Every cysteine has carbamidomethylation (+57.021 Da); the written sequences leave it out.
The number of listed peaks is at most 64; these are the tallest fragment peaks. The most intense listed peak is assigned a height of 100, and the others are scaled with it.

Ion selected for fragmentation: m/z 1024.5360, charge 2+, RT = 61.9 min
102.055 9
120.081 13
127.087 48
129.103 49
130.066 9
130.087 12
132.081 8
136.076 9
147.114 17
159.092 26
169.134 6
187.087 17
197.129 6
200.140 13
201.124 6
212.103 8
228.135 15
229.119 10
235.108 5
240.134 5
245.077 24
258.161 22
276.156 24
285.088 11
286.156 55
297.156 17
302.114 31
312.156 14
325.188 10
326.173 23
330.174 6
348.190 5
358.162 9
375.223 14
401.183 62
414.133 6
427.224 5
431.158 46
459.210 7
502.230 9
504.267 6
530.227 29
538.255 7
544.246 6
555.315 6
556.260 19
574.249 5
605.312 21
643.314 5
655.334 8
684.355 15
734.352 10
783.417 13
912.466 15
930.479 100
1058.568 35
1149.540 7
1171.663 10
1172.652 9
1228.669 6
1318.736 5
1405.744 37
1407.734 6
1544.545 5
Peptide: VWDEISFIKPVETEVEK (0.99)
Mods: none
Elemental formula: C95H146N20O30
Mass error: +3.0 ppm
Backbone bonds with an ion: 14 of 16
Protein: Cytoplasmic filament protein A (cfpA, Q9RR47)
Protein positions: 469-485
Neutral mass: 2047.057 Da
Order not fixed by the main ion series: V1-W2, P10-V11
Annotation: 102.055 Imm-E, 120.081 Imm-F, 129.103 y1-H2O, 130.087 y1-NH3, 147.114 y1, 159.092 Imm-W, 169.134 int(PV-CO), 197.129 int(PV), 201.124 int(IS), 229.119 int(VE), 235.108 int(SF), 245.077 int(DE), 258.161 a2, 276.156 y2, 286.156 b2, 302.114 int(WD), 326.173 int(PVE), 348.190 int(ISF), 358.162 int(DEI), 375.223 y3, 401.183 b3, 431.158 int(WDE), 459.210 int(VETE), 502.230 a4, 504.267 y4, 530.227 b4, 556.260 int(PVETE), 605.312 y5, 643.314 b5, 655.334 int(PVETEV), 734.352 y6, 912.466 y8-H2O, 930.479 y8, 1058.568 y9, 1171.663 y10, 1318.736 y11, 1405.744 y12

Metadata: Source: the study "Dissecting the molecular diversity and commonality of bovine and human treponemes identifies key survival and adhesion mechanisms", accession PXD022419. Experimental condition: material: cell pellet. Proteins were proteolysed with trypsin. Analysis was carried out on Q Exactive.